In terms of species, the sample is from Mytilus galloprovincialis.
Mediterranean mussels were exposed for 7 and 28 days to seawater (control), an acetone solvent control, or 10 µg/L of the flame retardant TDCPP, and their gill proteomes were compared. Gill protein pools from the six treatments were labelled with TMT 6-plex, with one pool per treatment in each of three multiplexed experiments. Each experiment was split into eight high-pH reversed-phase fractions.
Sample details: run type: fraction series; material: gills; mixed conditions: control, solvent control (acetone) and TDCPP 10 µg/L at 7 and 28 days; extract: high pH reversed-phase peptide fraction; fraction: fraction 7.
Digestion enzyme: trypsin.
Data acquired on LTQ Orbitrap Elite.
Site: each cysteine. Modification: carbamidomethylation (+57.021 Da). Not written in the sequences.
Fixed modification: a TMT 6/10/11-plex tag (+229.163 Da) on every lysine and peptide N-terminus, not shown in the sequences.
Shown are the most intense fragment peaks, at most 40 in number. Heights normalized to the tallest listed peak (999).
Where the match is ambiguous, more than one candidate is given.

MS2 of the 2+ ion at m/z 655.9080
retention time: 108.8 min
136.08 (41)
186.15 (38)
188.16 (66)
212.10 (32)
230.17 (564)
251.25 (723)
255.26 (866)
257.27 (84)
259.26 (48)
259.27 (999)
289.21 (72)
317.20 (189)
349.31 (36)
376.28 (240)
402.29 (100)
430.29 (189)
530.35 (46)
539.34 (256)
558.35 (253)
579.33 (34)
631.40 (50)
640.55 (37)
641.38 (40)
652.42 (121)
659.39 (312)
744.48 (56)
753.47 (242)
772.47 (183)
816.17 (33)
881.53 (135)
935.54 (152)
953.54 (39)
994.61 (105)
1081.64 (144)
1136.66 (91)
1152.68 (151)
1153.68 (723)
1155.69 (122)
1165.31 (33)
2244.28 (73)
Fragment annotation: 376.28: y1, 539.34: y2, 652.42: y3, 753.47: y4, 881.53: y5, 994.61: y6, 317.20: b1, 430.29: b2, 558.35: b3, 659.39: b4, 772.47: b5, 935.54: b6, 641.38: b4-H2O, 289.21: a1, 402.29: a2, 530.35: a3, 631.40: a4, 744.48: a5, 136.08: Imm-Y, 230.17: intact tag
Ranking:
* SLQTLYK (confidence 0.99)
Modified residues: only the fixed ones; Formula: C55[13C]8H105N11[15N]2O16; Bond coverage: 6 of 6; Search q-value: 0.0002; From protein: phenylalanine--tRNA ligase (MGAL_10B027960, A0A8B6EBF2); Organism: Mytilus galloprovincialis; Neutral mass: 1309.801 Da